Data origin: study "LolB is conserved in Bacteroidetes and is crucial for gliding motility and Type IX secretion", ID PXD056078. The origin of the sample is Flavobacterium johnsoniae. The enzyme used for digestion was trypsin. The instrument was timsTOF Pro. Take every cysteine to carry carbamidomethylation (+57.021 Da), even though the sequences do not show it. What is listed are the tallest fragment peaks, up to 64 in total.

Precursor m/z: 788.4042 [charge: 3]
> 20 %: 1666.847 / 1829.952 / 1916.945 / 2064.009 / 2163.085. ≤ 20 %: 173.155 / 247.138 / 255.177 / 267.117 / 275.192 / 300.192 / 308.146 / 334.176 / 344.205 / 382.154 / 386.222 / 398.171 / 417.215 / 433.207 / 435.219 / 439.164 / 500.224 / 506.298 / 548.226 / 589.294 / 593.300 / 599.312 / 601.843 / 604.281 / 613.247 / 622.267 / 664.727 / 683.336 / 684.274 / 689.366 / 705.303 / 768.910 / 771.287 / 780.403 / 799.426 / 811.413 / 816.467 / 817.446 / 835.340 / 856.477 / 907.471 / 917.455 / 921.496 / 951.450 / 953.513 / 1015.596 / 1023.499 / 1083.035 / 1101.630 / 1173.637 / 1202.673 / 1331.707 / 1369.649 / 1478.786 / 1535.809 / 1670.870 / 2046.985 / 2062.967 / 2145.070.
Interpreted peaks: 589.29: y(5), 1101.63: y(10), 1202.67: y(11) +T, 601.84: y(11)²⁺, 1331.71: y(12) +E, 1478.79: y(13) +F, 1535.81: y(14) +G, 1666.85: y(15) +M, 1916.95: y(17) +SY, 2064.01: y(18) +F, 2163.09: y(19) +V, 300.19: b(3) +SLV, 799.43: y(7)-NH3, 2046.99: y(18)-NH3, 1023.50: y(18)-H2O²⁺, 2145.07: y(19)-H2O, 334.18: internal-VFS, 398.17: internal-FSY, 439.16: internal-SYMG
Suggested sequence: SLVFSYMGFETSVVKVEGQQK, probability 99%
PTMs: none | Calculated monoisotopic mass: 2362.1879 Da | Explained intensity: 68% | Bonds covered: 10 of 20 | Protein match: SusC-like TonB-dependent receptor (Fjoh_4814, A5FAF5) | Position in protein: 68-88 | Organism: Flavobacterium johnsoniae | Observed mass: 2362.191 Da